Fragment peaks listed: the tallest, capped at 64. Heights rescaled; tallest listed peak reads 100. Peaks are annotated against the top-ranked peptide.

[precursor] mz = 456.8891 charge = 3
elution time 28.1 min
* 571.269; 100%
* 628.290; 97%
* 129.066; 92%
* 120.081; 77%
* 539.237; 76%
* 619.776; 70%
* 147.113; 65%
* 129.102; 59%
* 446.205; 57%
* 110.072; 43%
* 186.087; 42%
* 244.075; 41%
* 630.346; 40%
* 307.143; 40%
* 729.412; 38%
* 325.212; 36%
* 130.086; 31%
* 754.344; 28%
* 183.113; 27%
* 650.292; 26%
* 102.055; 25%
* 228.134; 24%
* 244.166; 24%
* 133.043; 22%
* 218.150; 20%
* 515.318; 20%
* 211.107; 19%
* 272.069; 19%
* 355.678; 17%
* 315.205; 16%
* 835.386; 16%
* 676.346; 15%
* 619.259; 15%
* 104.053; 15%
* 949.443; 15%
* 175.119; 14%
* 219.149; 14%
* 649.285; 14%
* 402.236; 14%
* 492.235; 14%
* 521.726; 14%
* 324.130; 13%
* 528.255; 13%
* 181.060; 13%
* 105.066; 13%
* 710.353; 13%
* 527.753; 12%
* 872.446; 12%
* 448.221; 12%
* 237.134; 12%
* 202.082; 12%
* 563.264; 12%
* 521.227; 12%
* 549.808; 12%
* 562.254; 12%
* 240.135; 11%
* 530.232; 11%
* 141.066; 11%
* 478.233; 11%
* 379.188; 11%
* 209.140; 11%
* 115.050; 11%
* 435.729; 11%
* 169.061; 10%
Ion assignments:
  147.113 y1
  307.143 y2
  492.235 y7++
  527.753 y8++
  571.269 y9++
  628.290 y10++
  228.134 b2
  129.102 y1-H2O
  130.086 y1-NH3
  619.776 y10-NH3++
  211.107 b2-NH3
  102.055 imm(E)
  133.043 imm(C(cam))
  528.255 y8++ isotope
Peptide: LNSADRLYEC(cam)K
P(correct): 99%
Modifications: carbamidomethylation on C10
Formula: C57H93N17O20S
Theoretical neutral mass: 1367.6503 Da
From protein: Zinc finger protein 82 homolog (ZFP82, Q8N141)
Residues: 303-313
Organism: Homo sapiens
Observed mass: 1367.645 Da
Stretches of unproven order: D5-E9

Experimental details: organism=Homo sapiens. Recorded for this sample: strain: U2OS; extract: His10-SUMO-2 conjugate purification (denaturing). Digestion: trypsin. Fragmentation = HCD.